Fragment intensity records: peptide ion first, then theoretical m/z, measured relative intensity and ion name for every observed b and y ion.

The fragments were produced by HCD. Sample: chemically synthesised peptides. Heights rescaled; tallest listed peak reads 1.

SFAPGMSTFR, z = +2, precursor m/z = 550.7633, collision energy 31
> 175.119 0.358 [y1]
> 235.108 0.759 [b2]
> 306.145 0.393 [b3]
> 321.157 0.012 [y5(2+)]
> 322.187 0.167 [y2]
> 398.195 0.842 [y7(2+)]
> 423.235 0.045 [y3]
> 433.713 0.140 [y8(2+)]
> 507.247 0.064 [y9(2+)]
> 510.267 0.199 [y4]
> 641.308 0.080 [y5]
> 698.329 0.349 [y6]
> 779.339 0.005 [b8]
> 795.382 1.000 [y7]
> 866.419 0.275 [y8]

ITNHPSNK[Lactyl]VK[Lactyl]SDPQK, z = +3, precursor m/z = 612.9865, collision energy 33
> 147.113 0.087 [y1]
> 215.139 0.071 [b2]
> 244.129 0.023 [y4(2+)]
> 275.171 0.056 [y2]
> 372.224 1.000 [y3]
> 387.703 0.054 [y6(2+)]
> 466.241 0.137 [b4]
> 482.746 0.285 [b8(2+)]
> 487.251 0.104 [y4]
> 537.295 0.020 [y8(2+)]
> 574.283 0.368 [y5]
> 686.359 0.045 [y11(2+)]
> 754.889 0.019 [y12(2+)]
> 764.369 0.154 [b7]
> 774.399 0.904 [y6]
> 811.910 0.028 [y13(2+)]
> 862.434 0.107 [y14(2+)]
> 873.468 0.281 [y7]
> 964.485 0.324 [b8]
> 1063.553 0.200 [b9]
> 1073.584 0.019 [y8]
> 1371.711 0.106 [y11]
> 1465.728 0.013 [b12]

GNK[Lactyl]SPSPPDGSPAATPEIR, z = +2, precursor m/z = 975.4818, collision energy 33
> 175.119 1.000 [y1]
> 372.188 0.369 [b3]
> 471.256 0.233 [y9(2+)]
> 514.298 0.157 [y4]
> 654.333 0.621 [y13(2+)]
> 854.473 0.205 [y8]
> 998.527 0.255 [y10]
> 1210.606 0.176 [y12]
> 1307.659 0.373 [y13]
> 1491.744 0.467 [y15]

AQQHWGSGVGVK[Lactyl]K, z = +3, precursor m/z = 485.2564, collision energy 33
> 147.113 0.345 [y1]
> 200.103 0.189 [b2]
> 252.163 0.030 [y4(2+)]
> 347.229 0.766 [y2]
> 446.297 0.080 [y3]
> 465.220 0.102 [b4]
> 503.319 1.000 [y4]
> 563.804 0.113 [y10(2+)]
> 602.387 0.106 [y5]
> 651.300 0.064 [b5]
> 659.409 0.185 [y6]
> 708.321 0.040 [b6]
> 746.441 0.092 [y7]
> 803.462 0.251 [y8]
> 852.375 0.296 [b8]
> 989.541 0.190 [y9]

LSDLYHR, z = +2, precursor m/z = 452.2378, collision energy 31
> 175.119 0.570 [y1]
> 201.123 0.463 [b2]
> 294.666 0.064 [y4(2+)]
> 312.178 0.197 [y2]
> 316.150 0.272 [b3]
> 352.180 0.252 [y5(2+)]
> 395.696 0.250 [y6(2+)]
> 429.234 0.049 [b4]
> 475.241 0.574 [y3]
> 588.325 0.391 [y4]
> 703.352 0.615 [y5]
> 790.384 1.000 [y6]

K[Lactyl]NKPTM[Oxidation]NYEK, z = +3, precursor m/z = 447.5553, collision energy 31
> 147.113 1.000 [y1]
> 276.155 0.229 [y2]
> 277.134 0.012 [y4(2+)]
> 315.166 0.505 [b2]
> 350.652 0.009 [y5(2+)]
> 394.702 0.164 [b6(2+)]
> 443.261 0.054 [b3]
> 449.702 0.324 [y7(2+)]
> 451.724 0.285 [b7(2+)]
> 513.750 0.275 [y8(2+)]
> 533.255 0.080 [b8(2+)]
> 540.314 0.008 [b4]
> 553.262 0.408 [y4]
> 570.771 0.349 [y9(2+)]
> 641.362 0.016 [b5]
> 700.297 0.143 [y5]
> 788.397 0.083 [b6]
> 801.345 0.229 [y6]
> 898.398 0.434 [y7]
> 902.440 0.063 [b7]

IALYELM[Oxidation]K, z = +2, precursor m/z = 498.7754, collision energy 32
> 147.113 0.625 [y1]
> 185.128 1.000 [b2]
> 294.148 0.195 [y2]
> 298.213 0.110 [b3]
> 406.715 0.068 [y6(2+)]
> 407.232 0.212 [y3]
> 536.275 0.189 [y4]
> 699.338 0.316 [y5]
> 812.422 0.372 [y6]
> 883.459 0.324 [y7]

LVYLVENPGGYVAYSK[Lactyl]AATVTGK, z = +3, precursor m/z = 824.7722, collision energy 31
> 147.113 0.246 [y1]
> 204.134 0.448 [y2]
> 213.160 0.707 [b2]
> 305.182 1.000 [y3]
> 324.190 0.003 [y7(2+)]
> 376.223 0.739 [b3]
> 404.250 0.240 [y4]
> 424.248 0.094 [y8(2+)]
> 467.764 0.076 [y9(2+)]
> 489.307 0.395 [b4]
> 505.298 0.358 [y5]
> 549.295 0.067 [y10(2+)]
> 576.335 0.655 [y6]
> 584.814 0.021 [y11(2+)]
> 588.376 0.230 [b5]
> 634.348 0.053 [y12(2+)]
> 647.372 0.944 [y7]
> 717.418 0.228 [b6]
> 821.428 0.179 [y16(2+)]
> 831.461 0.371 [b7]
> 847.488 0.386 [y8]
> 928.514 0.011 [b8]
> 934.520 0.754 [y9]
> 985.535 0.008 [b9]
> 992.505 0.004 [y19(2+)]
> 1042.557 0.262 [b10]
> 1097.584 0.828 [y10]
> 1163.602 0.082 [b22(2+)]
> 1168.621 0.632 [y11]
> 1205.620 0.269 [b11]
> 1267.689 0.118 [y12]
> 1304.688 0.087 [b12]
> 1375.726 0.063 [b13]
> 1487.774 0.020 [y14]
> 1538.789 0.010 [b14]
> 1544.796 0.009 [y15]
> 1625.821 0.017 [b15]
> 1641.848 0.031 [y16]

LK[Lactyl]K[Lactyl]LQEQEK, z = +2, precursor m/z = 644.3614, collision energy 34
> 147.113 0.101 [y1]
> 276.155 0.071 [y2]
> 314.207 0.461 [b2]
> 404.214 0.094 [y3]
> 487.761 0.020 [y7(2+)]
> 514.324 0.336 [b3]
> 533.257 0.178 [y4]
> 571.309 0.047 [b8(2+)]
> 587.819 0.198 [y8(2+)]
> 627.408 0.028 [b4]
> 661.315 0.228 [y5]
> 755.466 0.018 [b5]
> 774.399 0.592 [y6]
> 884.509 0.017 [b6]
> 974.515 1.000 [y7]
> 1174.631 0.115 [y8]

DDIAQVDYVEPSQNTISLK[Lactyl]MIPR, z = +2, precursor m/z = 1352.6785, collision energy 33
> 175.119 0.398 [y1]
> 272.172 0.435 [y2]
> 344.145 0.310 [b3]
> 415.182 0.194 [b4]
> 516.296 0.180 [y4]
> 916.528 0.165 [y7]
> 1332.595 0.413 [b12]
> 1556.846 1.000 [y13]
> 1685.889 0.253 [y14]